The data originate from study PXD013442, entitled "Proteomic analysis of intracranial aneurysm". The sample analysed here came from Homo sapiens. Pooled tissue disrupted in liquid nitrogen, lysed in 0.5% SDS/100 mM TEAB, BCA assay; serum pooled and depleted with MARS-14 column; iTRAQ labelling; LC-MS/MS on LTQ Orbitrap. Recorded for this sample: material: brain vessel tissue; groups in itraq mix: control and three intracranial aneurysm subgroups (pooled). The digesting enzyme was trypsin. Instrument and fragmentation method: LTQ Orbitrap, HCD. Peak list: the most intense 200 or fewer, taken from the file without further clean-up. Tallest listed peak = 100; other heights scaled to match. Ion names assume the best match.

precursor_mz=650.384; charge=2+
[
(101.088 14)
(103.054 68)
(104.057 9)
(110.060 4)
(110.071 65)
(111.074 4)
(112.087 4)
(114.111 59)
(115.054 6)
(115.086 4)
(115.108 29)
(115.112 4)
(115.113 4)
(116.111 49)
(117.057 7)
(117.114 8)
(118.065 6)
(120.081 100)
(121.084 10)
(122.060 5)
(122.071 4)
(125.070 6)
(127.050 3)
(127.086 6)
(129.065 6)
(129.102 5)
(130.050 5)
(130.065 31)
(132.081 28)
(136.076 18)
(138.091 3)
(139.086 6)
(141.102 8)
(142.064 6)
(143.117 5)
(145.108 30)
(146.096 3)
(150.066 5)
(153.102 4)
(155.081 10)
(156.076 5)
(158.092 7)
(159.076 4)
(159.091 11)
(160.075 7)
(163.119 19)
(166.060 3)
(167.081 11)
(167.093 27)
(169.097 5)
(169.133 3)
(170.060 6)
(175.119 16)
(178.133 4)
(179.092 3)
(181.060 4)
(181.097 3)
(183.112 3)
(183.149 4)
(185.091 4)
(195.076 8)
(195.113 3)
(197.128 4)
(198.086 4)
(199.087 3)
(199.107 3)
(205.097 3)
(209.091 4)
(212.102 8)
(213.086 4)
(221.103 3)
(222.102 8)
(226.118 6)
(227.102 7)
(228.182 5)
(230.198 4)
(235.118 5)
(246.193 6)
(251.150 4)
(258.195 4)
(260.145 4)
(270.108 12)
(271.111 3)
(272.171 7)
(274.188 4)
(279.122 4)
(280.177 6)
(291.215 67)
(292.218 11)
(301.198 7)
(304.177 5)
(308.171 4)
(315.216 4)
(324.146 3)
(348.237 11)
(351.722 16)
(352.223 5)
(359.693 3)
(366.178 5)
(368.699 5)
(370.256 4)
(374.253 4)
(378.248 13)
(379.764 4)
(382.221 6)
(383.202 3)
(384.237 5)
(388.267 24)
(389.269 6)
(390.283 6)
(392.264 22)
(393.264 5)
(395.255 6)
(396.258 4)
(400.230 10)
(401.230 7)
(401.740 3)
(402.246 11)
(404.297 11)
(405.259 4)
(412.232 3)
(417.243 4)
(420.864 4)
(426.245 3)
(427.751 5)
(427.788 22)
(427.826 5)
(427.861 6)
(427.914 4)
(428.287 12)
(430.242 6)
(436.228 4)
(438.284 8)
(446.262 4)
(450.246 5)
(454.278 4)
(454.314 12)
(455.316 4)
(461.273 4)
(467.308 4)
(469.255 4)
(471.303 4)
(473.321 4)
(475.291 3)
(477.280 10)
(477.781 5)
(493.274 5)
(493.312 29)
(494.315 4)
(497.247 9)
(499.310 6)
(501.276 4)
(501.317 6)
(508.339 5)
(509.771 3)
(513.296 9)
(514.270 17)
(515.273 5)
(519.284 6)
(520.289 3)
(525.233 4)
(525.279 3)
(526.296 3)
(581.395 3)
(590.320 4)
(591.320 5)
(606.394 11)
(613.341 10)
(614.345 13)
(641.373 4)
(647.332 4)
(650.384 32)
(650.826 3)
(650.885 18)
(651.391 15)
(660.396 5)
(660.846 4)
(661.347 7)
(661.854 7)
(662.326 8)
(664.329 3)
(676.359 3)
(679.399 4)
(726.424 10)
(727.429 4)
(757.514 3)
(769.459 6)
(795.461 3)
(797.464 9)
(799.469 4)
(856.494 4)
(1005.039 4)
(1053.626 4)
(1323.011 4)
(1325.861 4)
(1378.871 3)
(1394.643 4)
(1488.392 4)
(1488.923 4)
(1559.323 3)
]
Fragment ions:
ion	m/z
y1 +K(itraq4)	291.22
y2 +T	392.26
y3 +T	493.31
y4 +L	606.39
y5 +Y	769.46
y6 +S	856.49
b1 +(itraq4)-L	258.20
y1-NH3	274.19
y2-H2O	374.25
b3-H2O	513.30
b4-H2O	676.36
a1	230.20
parent-H2O^2	641.37
parent^2	650.38
immonium Y	136.08
immonium W	159.09
intact tag	145.11
reporter	114.11
reporter	115.11
reporter	115.11
reporter	115.11
reporter	116.11
reporter	117.11
y1+i	292.22
y2+i	393.26
y3+i	494.32
parent^2+i	650.89
parent^2+2i	651.39
Sequences that fit:
1. (itraq4)-LWSYLTTK(itraq4): near certain
PTMs: an iTRAQ 4-plex tag on the N-terminus and an iTRAQ 4-plex tag on K8
Explained intensity: 27%
Bonds covered: 7 of 7
From protein: Inter-alpha-trypsin inhibitor heavy chain H5 (ITIH5, Q86UX2)
Position in protein: 576-583
Organism: Homo sapiens
Precursor neutral mass: 1298.753 Da